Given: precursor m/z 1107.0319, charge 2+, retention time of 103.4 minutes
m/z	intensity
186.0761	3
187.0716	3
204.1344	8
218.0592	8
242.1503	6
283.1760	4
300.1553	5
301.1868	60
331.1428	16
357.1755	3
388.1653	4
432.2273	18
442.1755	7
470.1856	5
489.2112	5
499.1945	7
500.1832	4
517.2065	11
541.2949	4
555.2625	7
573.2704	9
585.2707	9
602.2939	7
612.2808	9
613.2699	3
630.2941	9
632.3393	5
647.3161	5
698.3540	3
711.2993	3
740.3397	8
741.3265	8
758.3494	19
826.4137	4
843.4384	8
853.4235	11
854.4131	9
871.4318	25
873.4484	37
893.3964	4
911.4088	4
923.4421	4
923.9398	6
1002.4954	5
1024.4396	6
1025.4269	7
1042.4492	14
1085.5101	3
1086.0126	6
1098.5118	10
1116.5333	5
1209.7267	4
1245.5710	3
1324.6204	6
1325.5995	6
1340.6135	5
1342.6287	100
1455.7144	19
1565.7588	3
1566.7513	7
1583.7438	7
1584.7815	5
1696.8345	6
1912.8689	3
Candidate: C(+57.02)GLGELQLPENEPGSSIMPGK, 0.99
Intensity explained: 80%
Bond coverage: 15 of 20
From protein: fumarate hydratase (NEMVEDRAFT_v1g237597, A7SYK1)
Location: 339-359
Measured neutral mass: 2212.049 Da
Stretches of unproven order: C1-G2, P13-S15, S16-I17, G20-K21
Interpreted peaks: 187.07 -> int(GE), 204.13 -> y2, 218.06 -> b2, 242.15 -> int(LQ), 283.18 -> y3-H2O, 300.16 -> int(LGE), 301.19 -> y3, 331.14 -> b3, 357.18 -> int(GLGE), 388.17 -> b4, 432.23 -> y4, 470.19 -> int(PENE), 489.21 -> a5, 499.19 -> b5-H2O, 517.21 -> b5, 573.27 -> int(PGSSIM), 602.29 -> a6, 612.28 -> b6-H2O, 630.29 -> b6, 632.34 -> y6, 740.34 -> b7-H2O, 741.33 -> b7-NH3, 758.35 -> b7, 843.44 -> a8, 853.42 -> b8-H2O, 854.41 -> b8-NH3, 871.43 -> b8, 873.45 -> y9, 1002.50 -> y10, 1098.51 -> precursor-NH3 2+, 1116.53 -> y11, 1245.57 -> y12, 1324.62 -> y13-H2O, 1325.60 -> y13-NH3, 1340.61 -> b12, 1342.63 -> y13, 1455.71 -> y14, 1565.76 -> y15-H2O, 1566.75 -> y15-NH3, 1912.87 -> b18

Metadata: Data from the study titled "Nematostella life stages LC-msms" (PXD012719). The material is from Nematostella vectensis. Enzyme: trypsin. Fragment spectra were generated by HCD and measured on Q Exactive.